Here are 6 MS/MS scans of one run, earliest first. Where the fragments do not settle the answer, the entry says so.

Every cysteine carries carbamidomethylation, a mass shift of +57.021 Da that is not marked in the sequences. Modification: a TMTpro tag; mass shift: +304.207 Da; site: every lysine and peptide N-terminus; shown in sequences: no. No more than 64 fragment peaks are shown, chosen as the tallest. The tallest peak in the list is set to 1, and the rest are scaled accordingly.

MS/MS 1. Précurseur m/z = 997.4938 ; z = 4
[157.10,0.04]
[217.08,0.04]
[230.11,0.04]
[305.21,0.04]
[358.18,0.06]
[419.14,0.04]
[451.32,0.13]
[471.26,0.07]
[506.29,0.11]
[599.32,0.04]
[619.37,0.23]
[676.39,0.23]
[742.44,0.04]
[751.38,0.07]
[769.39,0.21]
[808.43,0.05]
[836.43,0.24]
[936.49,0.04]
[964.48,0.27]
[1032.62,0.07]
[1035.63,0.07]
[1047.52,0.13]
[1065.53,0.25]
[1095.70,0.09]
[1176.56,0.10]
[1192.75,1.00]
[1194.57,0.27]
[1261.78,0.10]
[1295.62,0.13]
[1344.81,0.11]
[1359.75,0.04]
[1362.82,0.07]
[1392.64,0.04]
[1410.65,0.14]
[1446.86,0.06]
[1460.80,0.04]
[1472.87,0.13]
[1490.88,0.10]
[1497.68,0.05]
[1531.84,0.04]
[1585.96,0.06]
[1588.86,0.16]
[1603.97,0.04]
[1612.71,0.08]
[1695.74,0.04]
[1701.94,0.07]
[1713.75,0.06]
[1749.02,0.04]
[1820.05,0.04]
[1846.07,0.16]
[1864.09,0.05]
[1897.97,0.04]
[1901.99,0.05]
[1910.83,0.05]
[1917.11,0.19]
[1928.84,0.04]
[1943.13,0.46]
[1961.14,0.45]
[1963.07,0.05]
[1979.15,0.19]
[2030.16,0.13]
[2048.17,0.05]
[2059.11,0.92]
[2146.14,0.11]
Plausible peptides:
  GGSLGCQTETDSDTQSPPYLGATS(+79.97)PPKDK (prob. 0.99)
Calculated mass: 3985.9438 Da; Precursor mass error: +0.6 ppm; Intensity explained: 75%; Organism: Rattus norvegicus
Peak labels:
[157.10,0.04] unassigned
[217.08,0.04] internal TD
[230.11,0.04] internal QT
[305.21,0.04] tag ion
[358.18,0.06] internal PPY
[419.14,0.04] internal TDSD
[451.32,0.13] y1
[471.26,0.07] internal PPYL
[506.29,0.11] b3
[599.32,0.04] internal PPYLGA
[619.37,0.23] b4
[676.39,0.23] b5
[742.44,0.04] internal PPKD
[751.38,0.07] unassigned
[769.39,0.21] unassigned
[808.43,0.05] a6
[836.43,0.24] b6
[936.49,0.04] a7
[964.48,0.27] b7
[1032.62,0.07] unassigned
[1035.63,0.07] unassigned
[1047.52,0.13] b8-H2O
[1065.53,0.25] b8
[1095.70,0.09] y4
[1176.56,0.10] b9-H2O
[1192.75,1.00] y5
[1194.57,0.27] b9
[1261.78,0.10] y6-H3PO4
[1295.62,0.13] b10
[1344.81,0.11] unassigned
[1359.75,0.04] y6
[1362.82,0.07] y7-H3PO4
[1392.64,0.04] b11-H2O
[1410.65,0.14] b11
[1446.86,0.06] unassigned
[1460.80,0.04] y7
[1472.87,0.13] unassigned
[1490.88,0.10] y9-H3PO4
[1497.68,0.05] b12
[1531.84,0.04] y8
[1585.96,0.06] unassigned
[1588.86,0.16] y9
[1603.97,0.04] y10-H3PO4
[1612.71,0.08] b13
[1695.74,0.04] b14-H2O
[1701.94,0.07] y10
[1713.75,0.06] b14
[1749.02,0.04] unassigned
[1820.05,0.04] unassigned
[1846.07,0.16] unassigned
[1864.09,0.05] y12-H3PO4
[1897.97,0.04] unassigned
[1901.99,0.05] unassigned
[1910.83,0.05] b16-H2O
[1917.11,0.19] unassigned
[1928.84,0.04] b16
[1943.13,0.46] unassigned
[1961.14,0.45] y13-H3PO4
[1963.07,0.05] unassigned
[1979.15,0.19] unassigned
[2030.16,0.13] unassigned
[2048.17,0.05] y14-H3PO4
[2059.11,0.92] y13
[2146.14,0.11] y14

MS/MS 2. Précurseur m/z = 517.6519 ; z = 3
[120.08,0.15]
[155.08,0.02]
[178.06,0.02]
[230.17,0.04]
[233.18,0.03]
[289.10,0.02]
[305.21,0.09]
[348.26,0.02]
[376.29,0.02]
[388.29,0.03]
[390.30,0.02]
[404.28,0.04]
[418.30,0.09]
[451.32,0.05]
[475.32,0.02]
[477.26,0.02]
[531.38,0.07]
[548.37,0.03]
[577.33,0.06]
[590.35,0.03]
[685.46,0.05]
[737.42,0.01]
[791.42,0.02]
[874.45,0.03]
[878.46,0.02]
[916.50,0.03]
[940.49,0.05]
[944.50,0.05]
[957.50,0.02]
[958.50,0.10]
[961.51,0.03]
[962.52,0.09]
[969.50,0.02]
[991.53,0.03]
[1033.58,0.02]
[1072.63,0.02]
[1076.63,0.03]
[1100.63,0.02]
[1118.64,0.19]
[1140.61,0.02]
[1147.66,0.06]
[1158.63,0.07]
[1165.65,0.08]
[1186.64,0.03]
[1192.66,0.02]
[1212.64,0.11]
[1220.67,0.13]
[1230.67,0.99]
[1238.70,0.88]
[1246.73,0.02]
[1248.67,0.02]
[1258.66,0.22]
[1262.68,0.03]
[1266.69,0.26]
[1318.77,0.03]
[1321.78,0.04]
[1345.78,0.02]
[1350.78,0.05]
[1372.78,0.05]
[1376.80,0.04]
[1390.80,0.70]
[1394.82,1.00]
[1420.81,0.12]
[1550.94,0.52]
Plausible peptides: no peptide assigned

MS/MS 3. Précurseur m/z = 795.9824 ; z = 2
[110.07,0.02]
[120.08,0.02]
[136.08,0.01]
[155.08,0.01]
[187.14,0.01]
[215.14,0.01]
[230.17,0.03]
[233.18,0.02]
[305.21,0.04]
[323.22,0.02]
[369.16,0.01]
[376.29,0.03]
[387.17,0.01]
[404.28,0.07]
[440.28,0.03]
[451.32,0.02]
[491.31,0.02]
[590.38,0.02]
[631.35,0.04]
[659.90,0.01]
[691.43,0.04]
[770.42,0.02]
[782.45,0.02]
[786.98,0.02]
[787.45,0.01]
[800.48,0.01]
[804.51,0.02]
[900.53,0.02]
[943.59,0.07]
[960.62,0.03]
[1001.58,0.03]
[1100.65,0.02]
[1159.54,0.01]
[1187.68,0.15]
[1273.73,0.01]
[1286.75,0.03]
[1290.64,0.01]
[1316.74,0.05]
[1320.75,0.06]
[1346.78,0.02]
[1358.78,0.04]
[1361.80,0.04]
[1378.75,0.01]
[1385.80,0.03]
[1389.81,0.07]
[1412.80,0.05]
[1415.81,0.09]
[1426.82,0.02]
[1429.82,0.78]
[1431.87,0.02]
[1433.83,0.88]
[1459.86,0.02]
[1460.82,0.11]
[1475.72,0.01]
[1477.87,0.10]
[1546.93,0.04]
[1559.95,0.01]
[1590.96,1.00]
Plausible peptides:
  VSVTIRPGMTLL (prob. 0.90)
Calculated mass: 1589.9499 Da; Precursor mass error: +0.2 ppm; Intensity explained: 39%; Organism: Rattus norvegicus
Peak labels:
[110.07,0.02] unassigned
[120.08,0.02] unassigned
[136.08,0.01] unassigned
[155.08,0.01] unassigned
[187.14,0.01] unassigned
[215.14,0.01] unassigned
[230.17,0.03] unassigned
[233.18,0.02] unassigned
[305.21,0.04] tag ion
[323.22,0.02] unassigned
[369.16,0.01] unassigned
[376.29,0.03] a1
[387.17,0.01] unassigned
[404.28,0.07] b1
[440.28,0.03] unassigned
[451.32,0.02] unassigned
[491.31,0.02] b2
[590.38,0.02] b3
[631.35,0.04] y6
[659.90,0.01] unassigned
[691.43,0.04] b4
[770.42,0.02] y7-NH3
[782.45,0.02] unassigned
[786.98,0.02] precursor-H2O++
[787.45,0.01] y7
[800.48,0.01] unassigned
[804.51,0.02] b5
[900.53,0.02] y8
[943.59,0.07] b6-NH3
[960.62,0.03] b6
[1001.58,0.03] y9
[1100.65,0.02] y10
[1159.54,0.01] unassigned
[1187.68,0.15] y11
[1273.73,0.01] unassigned
[1286.75,0.03] unassigned
[1290.64,0.01] unassigned
[1316.74,0.05] unassigned
[1320.75,0.06] unassigned
[1346.78,0.02] b10
[1358.78,0.04] unassigned
[1361.80,0.04] unassigned
[1378.75,0.01] unassigned
[1385.80,0.03] unassigned
[1389.81,0.07] unassigned
[1412.80,0.05] unassigned
[1415.81,0.09] unassigned
[1426.82,0.02] unassigned
[1429.82,0.78] unassigned
[1431.87,0.02] a11
[1433.83,0.88] unassigned
[1459.86,0.02] b11
[1460.82,0.11] unassigned
[1475.72,0.01] unassigned
[1477.87,0.10] unassigned
[1546.93,0.04] unassigned
[1559.95,0.01] unassigned
[1590.96,1.00] precursor

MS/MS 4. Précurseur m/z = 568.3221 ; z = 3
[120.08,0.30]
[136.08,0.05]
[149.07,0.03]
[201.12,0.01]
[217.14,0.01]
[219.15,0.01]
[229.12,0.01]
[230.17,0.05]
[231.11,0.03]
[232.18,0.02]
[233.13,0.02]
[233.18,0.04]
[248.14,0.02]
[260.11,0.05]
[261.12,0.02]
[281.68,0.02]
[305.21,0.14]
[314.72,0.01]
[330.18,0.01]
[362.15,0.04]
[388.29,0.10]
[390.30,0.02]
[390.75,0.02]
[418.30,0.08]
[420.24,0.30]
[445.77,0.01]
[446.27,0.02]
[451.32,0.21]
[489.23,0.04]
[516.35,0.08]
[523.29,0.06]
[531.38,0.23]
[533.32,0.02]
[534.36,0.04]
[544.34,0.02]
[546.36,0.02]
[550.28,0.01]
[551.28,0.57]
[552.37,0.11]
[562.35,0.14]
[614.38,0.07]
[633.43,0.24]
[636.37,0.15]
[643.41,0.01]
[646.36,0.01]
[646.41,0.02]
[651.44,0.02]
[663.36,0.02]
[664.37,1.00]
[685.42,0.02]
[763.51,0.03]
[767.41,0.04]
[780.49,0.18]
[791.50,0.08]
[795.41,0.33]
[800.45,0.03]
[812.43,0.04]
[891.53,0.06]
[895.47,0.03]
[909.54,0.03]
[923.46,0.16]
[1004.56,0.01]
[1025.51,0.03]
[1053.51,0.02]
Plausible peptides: no confident match

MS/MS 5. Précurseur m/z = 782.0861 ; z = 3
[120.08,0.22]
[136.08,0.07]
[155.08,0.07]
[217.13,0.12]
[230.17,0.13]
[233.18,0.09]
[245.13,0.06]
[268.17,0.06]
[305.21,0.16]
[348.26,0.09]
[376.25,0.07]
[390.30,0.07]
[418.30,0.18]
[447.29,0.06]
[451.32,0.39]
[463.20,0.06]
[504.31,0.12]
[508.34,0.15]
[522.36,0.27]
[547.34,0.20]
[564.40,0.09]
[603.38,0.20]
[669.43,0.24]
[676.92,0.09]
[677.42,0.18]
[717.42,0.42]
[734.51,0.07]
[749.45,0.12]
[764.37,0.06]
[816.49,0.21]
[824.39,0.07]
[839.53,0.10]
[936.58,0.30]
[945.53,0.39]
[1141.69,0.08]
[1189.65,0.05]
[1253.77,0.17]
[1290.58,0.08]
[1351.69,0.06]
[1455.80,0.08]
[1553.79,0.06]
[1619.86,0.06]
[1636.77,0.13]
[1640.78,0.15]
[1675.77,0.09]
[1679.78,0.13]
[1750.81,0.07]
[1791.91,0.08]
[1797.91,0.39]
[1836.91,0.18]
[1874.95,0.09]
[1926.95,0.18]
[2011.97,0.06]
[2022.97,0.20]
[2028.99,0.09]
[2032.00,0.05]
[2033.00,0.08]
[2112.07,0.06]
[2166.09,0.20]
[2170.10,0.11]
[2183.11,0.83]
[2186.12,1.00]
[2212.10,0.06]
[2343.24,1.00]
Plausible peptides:
  IEPFTTFFLNANDGK, carrying a sodium ion in place of a proton (+21.982 Da) at an undetermined site (prob. 0.30)
  none of these (prob. 0.70)
Peak labels:
[120.08,0.22] F immonium
[136.08,0.07] unassigned
[155.08,0.07] unassigned
[217.13,0.12] unassigned
[230.17,0.13] unassigned
[233.18,0.09] unassigned
[245.13,0.06] unassigned
[268.17,0.06] unassigned
[305.21,0.16] tag ion
[348.26,0.09] unassigned
[376.25,0.07] unassigned
[390.30,0.07] a1
[418.30,0.18] b1
[447.29,0.06] unassigned
[451.32,0.39] y1
[463.20,0.06] unassigned
[504.31,0.12] unassigned
[508.34,0.15] y2
[522.36,0.27] unassigned
[547.34,0.20] b2
[564.40,0.09] unassigned
[603.38,0.20] unassigned
[669.43,0.24] unassigned
[676.92,0.09] unassigned
[677.42,0.18] unassigned
[717.42,0.42] unassigned
[734.51,0.07] unassigned
[749.45,0.12] unassigned
[764.37,0.06] unassigned
[816.49,0.21] unassigned
[824.39,0.07] unassigned
[839.53,0.10] unassigned
[936.58,0.30] unassigned
[945.53,0.39] unassigned
[1141.69,0.08] unassigned
[1189.65,0.05] unassigned
[1253.77,0.17] unassigned
[1290.58,0.08] unassigned
[1351.69,0.06] y9
[1455.80,0.08] unassigned
[1553.79,0.06] y11
[1619.86,0.06] unassigned
[1636.77,0.13] unassigned
[1640.78,0.15] unassigned
[1675.77,0.09] unassigned
[1679.78,0.13] unassigned
[1750.81,0.07] unassigned
[1791.91,0.08] unassigned
[1797.91,0.39] y13
[1836.91,0.18] b13
[1874.95,0.09] unassigned
[1926.95,0.18] y14
[2011.97,0.06] unassigned
[2022.97,0.20] unassigned
[2028.99,0.09] unassigned
[2032.00,0.05] unassigned
[2033.00,0.08] unassigned
[2112.07,0.06] unassigned
[2166.09,0.20] unassigned
[2170.10,0.11] unassigned
[2183.11,0.83] unassigned
[2186.12,1.00] unassigned
[2212.10,0.06] unassigned
[2343.24,1.00] unassigned

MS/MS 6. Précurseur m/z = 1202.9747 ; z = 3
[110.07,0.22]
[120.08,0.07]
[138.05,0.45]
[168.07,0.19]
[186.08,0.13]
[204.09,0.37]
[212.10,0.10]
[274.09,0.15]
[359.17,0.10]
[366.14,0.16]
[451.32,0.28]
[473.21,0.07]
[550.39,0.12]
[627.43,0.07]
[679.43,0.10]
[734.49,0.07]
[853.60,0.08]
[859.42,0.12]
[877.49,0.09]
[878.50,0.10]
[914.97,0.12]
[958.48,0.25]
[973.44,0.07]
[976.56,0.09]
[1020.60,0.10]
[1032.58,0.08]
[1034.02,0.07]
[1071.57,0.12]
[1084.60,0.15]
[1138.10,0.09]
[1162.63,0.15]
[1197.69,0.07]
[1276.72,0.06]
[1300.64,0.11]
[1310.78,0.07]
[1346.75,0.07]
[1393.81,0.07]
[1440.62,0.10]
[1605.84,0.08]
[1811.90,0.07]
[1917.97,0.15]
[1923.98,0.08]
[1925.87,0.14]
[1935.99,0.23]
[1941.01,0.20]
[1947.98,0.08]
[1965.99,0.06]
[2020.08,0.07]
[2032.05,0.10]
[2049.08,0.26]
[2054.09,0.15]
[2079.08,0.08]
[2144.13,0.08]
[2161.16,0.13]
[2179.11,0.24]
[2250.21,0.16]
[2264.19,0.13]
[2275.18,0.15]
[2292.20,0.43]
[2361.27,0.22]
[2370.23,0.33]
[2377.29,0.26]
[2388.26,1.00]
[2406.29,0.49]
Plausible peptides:
  VTLSGDVGELASGDPGLDDLDAALNNLEVK via the M+1 peak (prob. 0.90)
Calculated mass: 3604.8969 Da; Intensity explained: 12%; Organism: Rattus norvegicus
Peak labels:
[110.07,0.22] unassigned
[120.08,0.07] unassigned
[138.05,0.45] unassigned
[168.07,0.19] unassigned
[186.08,0.13] unassigned
[204.09,0.37] unassigned
[212.10,0.10] unassigned
[274.09,0.15] unassigned
[359.17,0.10] unassigned
[366.14,0.16] unassigned
[451.32,0.28] y1
[473.21,0.07] unassigned
[550.39,0.12] y2
[627.43,0.07] unassigned
[679.43,0.10] y3
[734.49,0.07] unassigned
[853.60,0.08] unassigned
[859.42,0.12] unassigned
[877.49,0.09] b6
[878.50,0.10] b6 isotope
[914.97,0.12] unassigned
[958.48,0.25] unassigned
[973.44,0.07] unassigned
[976.56,0.09] b7
[1020.60,0.10] y6
[1032.58,0.08] unassigned
[1034.02,0.07] unassigned
[1071.57,0.12] unassigned
[1084.60,0.15] unassigned
[1138.10,0.09] unassigned
[1162.63,0.15] b9
[1197.69,0.07] unassigned
[1276.72,0.06] unassigned
[1300.64,0.11] unassigned
[1310.78,0.07] unassigned
[1346.75,0.07] b11
[1393.81,0.07] unassigned
[1440.62,0.10] unassigned
[1605.84,0.08] b14
[1811.90,0.07] unassigned
[1917.97,0.15] unassigned
[1923.98,0.08] unassigned
[1925.87,0.14] unassigned
[1935.99,0.23] unassigned
[1941.01,0.20] unassigned
[1947.98,0.08] unassigned
[1965.99,0.06] unassigned
[2020.08,0.07] unassigned
[2032.05,0.10] unassigned
[2049.08,0.26] unassigned
[2054.09,0.15] unassigned
[2079.08,0.08] unassigned
[2144.13,0.08] unassigned
[2161.16,0.13] unassigned
[2179.11,0.24] unassigned
[2250.21,0.16] unassigned
[2264.19,0.13] unassigned
[2275.18,0.15] unassigned
[2292.20,0.43] unassigned
[2361.27,0.22] unassigned
[2370.23,0.33] unassigned
[2377.29,0.26] unassigned
[2388.26,1.00] unassigned
[2406.29,0.49] unassigned

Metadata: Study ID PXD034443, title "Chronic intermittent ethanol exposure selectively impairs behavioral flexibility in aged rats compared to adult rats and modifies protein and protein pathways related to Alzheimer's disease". Species: Rattus norvegicus. Protease: trypsin. For these measurements the instrument was Q Exactive HF.